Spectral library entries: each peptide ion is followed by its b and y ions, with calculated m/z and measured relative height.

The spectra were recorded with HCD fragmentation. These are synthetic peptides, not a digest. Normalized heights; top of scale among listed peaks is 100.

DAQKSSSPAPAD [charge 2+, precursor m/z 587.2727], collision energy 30
872.41 [30.00] b9
859.42 [7.00] y9
801.37 [2.00] b8
731.32 [3.00] y8
704.32 [4.00] b7
617.29 [3.00] b6
557.26 [3.00] y6
530.26 [5.00] b5
485.24 [4.00] b10++
470.22 [9.00] y5
443.22 [2.00] b4
436.71 [3.00] b9++
401.19 [2.00] b8++
373.17 [3.00] y4
315.13 [5.00] b3
302.13 [100.00] y3
205.08 [4.00] y2
187.07 [9.00] b2
134.04 [4.00] y1

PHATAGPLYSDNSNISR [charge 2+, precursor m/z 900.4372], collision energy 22
1565.76 [60.01] y15
1494.72 [46.00] y14
1393.67 [35.01] y13
1322.63 [100.00] y12
1265.61 [72.02] y11
1055.48 [11.00] y9
908.46 [25.00] b9
892.41 [43.99] y8
851.91 [52.98] y16++
783.38 [12.00] y15++
690.35 [16.00] y6
535.26 [34.01] b6
478.24 [74.02] b5
407.20 [26.00] b4
306.16 [30.00] b3
235.12 [87.99] b2

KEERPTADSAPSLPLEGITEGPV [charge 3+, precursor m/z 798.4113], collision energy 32
1382.69 [8.00] b13
1090.05 [9.00] b21++
1085.52 [12.00] b10
1061.54 [4.00] b20++
1014.49 [2.00] b9
1011.54 [6.00] y10
997.02 [7.00] b19++
946.49 [9.00] b18++
927.45 [5.00] b8
889.95 [17.00] b17++
861.44 [8.00] b16++
801.40 [1.00] y8
796.92 [8.00] b15++
741.39 [2.00] b6
740.38 [9.00] b14++
691.85 [23.00] b13++
635.31 [6.00] b12++
591.79 [2.00] b11++
543.26 [15.00] b10++
507.75 [4.00] b9++
502.25 [7.00] y5
464.23 [3.00] b8++
401.20 [6.00] y4
272.16 [43.99] y3
215.14 [100.00] y2
118.09 [1.00] y1

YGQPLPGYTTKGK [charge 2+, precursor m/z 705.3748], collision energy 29
1206.62 [5.00] b11
1061.60 [100.00] y10
964.55 [8.00] y9
851.46 [95.02] y8
754.41 [3.00] y7
623.84 [3.00] y12++
595.33 [3.00] y11++
559.29 [13.00] b5
534.32 [4.00] y5
531.30 [21.00] y10++
482.78 [2.00] y9++
446.20 [5.00] b4
433.28 [2.00] y4
426.23 [15.00] y8++
349.15 [40.99] b3
332.23 [3.00] y3
221.09 [13.00] b2
204.13 [5.00] y2
147.11 [2.00] y1